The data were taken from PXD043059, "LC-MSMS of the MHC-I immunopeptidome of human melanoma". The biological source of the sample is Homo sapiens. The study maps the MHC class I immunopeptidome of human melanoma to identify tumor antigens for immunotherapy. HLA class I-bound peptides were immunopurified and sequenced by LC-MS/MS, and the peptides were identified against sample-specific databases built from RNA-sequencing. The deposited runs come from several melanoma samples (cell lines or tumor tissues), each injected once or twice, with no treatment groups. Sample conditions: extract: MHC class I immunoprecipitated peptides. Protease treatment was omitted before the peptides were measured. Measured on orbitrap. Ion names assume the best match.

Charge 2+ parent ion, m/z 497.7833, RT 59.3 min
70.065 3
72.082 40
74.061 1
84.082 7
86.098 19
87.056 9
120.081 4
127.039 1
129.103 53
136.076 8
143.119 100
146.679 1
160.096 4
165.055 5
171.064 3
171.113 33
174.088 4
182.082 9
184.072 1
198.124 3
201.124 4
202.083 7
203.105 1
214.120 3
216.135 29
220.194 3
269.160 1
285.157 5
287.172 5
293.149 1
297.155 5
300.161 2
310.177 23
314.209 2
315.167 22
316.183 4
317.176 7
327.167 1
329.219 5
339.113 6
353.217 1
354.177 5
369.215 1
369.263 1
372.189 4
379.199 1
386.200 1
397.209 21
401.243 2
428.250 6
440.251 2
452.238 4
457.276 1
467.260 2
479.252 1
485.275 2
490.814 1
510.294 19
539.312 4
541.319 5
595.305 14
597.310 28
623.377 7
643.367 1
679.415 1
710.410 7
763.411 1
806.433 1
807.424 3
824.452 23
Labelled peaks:
y1 182.08
y2 310.18
y3 397.21
y4 510.29
y5 623.38
y6 710.41
y7 824.45
b2 171.11
b3 285.16
b4 372.19
b5 485.28
y2-NH3 293.15
y3-H2O 379.20
y7-NH3 807.42
b4-H2O 354.18
b5-H2O 467.26
a2 143.12
a5 457.28
internal NS-CO 174.09
internal NS-H2O 184.07
internal SK-H2O 198.12
internal SL 201.12
internal NS 202.08
internal VN 214.12
internal SK 216.14
internal NSL-H2O 297.16
internal SLI 314.21
internal NSL 315.17
internal ISK 329.22
internal SLIS 401.24
internal NSLI 428.25
imm V 72.08
imm K-NH3 84.08
imm L/I 86.10
imm N 87.06
imm Y 136.08
Peptide call: AVNSLISKY
Match probability: 99%
Calculated monoisotopic mass: 993.5495 Da
Precursor mass error: +2.6 ppm
Explained intensity: 72%
Measured neutral mass: 993.552 Da
Order not shown by the fragments: A1-V2